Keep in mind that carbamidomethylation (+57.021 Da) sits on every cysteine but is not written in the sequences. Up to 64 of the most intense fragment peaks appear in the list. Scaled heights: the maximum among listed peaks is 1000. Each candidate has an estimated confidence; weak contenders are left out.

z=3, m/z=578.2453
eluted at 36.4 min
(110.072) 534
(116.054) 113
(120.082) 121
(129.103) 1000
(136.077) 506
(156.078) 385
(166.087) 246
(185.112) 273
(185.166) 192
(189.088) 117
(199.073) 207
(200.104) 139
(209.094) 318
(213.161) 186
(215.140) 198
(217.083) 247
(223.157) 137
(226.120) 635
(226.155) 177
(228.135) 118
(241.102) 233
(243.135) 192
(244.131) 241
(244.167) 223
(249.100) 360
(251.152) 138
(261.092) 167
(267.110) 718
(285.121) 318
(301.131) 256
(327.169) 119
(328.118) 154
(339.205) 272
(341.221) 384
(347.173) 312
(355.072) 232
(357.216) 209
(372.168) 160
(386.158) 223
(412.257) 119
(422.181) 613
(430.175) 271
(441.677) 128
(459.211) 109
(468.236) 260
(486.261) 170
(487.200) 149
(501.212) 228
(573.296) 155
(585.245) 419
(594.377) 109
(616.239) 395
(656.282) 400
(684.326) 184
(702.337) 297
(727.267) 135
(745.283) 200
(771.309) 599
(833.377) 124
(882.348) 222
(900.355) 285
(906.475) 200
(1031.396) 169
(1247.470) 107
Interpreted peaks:
m/z 156.08: y1 +H
m/z 285.12: y2 +E
m/z 422.18: y3 +H
m/z 585.25: y4 +Y
m/z 656.28: y5 +A
m/z 771.31: y6 +D
m/z 386.16: y6^2
m/z 900.36: y7 +E
m/z 1031.40: y8 +M
m/z 1247.47: y10 +SE
m/z 244.13: b2 +DK
m/z 357.22: b3 +L
m/z 486.26: b4 +E
m/z 573.30: b5 +S
m/z 702.34: b6 +E
m/z 833.38: b7 +M
m/z 267.11: y2-18
m/z 882.35: y7-18
m/z 441.68: y7-18^2
m/z 226.12: b2-18
m/z 339.21: b3-18
m/z 684.33: b6-18
m/z 189.09: internal-ES-28
m/z 199.07: internal-ES-18
m/z 215.14: internal-LE-28
m/z 217.08: internal-ES
m/z 243.14: internal-LE
m/z 261.09: internal-EM
m/z 301.13: internal-YH
m/z 372.17: internal-AYH
m/z 430.18: internal-YHE
m/z 459.21: internal-LESE
m/z 487.20: internal-DAYH
m/z 501.21: internal-AYHE
m/z 110.07: imm. H
m/z 136.08: imm. Y
Ranked matches:
1) DKLESEMEDAYHEH (99%)
Mods: none
Molecular formula: C72H105N19O29S
Precursor error: +5.4 ppm
Bond coverage: 12 of 13
Protein: Splicing factor, proline- and glutamine-rich (SFPQ, P23246)
Order not shown by the fragments: D1-K2

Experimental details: The analysed material came from Homo sapiens. Fragmentation: HCD.